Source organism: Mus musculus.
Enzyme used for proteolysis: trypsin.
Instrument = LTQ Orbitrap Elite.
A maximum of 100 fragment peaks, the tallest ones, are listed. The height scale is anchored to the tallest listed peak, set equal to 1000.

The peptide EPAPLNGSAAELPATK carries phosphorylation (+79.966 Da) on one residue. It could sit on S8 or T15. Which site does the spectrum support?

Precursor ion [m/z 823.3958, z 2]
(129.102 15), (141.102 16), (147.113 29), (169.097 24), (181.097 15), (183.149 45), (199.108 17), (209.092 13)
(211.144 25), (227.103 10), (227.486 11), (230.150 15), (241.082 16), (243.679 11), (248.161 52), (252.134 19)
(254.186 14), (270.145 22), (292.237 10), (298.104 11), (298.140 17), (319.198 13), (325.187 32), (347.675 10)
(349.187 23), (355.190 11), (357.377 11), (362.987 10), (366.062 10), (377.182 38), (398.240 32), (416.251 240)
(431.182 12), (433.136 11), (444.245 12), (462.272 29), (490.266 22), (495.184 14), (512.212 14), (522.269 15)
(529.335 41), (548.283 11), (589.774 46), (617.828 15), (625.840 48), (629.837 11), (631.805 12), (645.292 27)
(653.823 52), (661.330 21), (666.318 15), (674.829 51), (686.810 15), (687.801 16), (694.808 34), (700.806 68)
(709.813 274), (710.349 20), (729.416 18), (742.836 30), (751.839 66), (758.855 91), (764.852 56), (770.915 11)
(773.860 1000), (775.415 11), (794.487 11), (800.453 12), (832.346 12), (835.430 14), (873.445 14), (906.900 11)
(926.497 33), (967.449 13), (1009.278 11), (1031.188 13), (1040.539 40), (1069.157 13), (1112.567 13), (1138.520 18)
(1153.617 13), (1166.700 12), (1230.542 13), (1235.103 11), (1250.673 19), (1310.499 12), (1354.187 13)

Looking at y2 at 248.161, y4 at 416.251 and y5 at 529.335, the match is with S8, not with T15. The modification lies on S8, hence EPAPLNGS[Phospho]AAELPATK.

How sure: 99%
Fragment matches:
147.113 → y1
248.161 → y2
319.198 → y3
416.251 → y4
529.335 → y5
729.416 → y7
800.453 → y8
967.449 → y9
1138.520 → y11
674.829 → y13 2+
710.349 → y14 2+
227.103 → b2
298.140 → b3
1230.542 → b12
129.102 → y1-H2O
230.150 → y2-H2O
398.240 → y4-H2O
926.497 → y10-H3PO4
1040.539 → y11-H3PO4
1153.617 → y12-H3PO4
1250.673 → y13-H3PO4
625.840 → y13-H3PO4 2+
666.318 → y13-NH3 2+
209.092 → b2-H2O
377.182 → b4-H2O
490.266 → b5-H2O
661.330 → b7-H2O
199.108 → a2
270.145 → a3
325.187 → PLN internal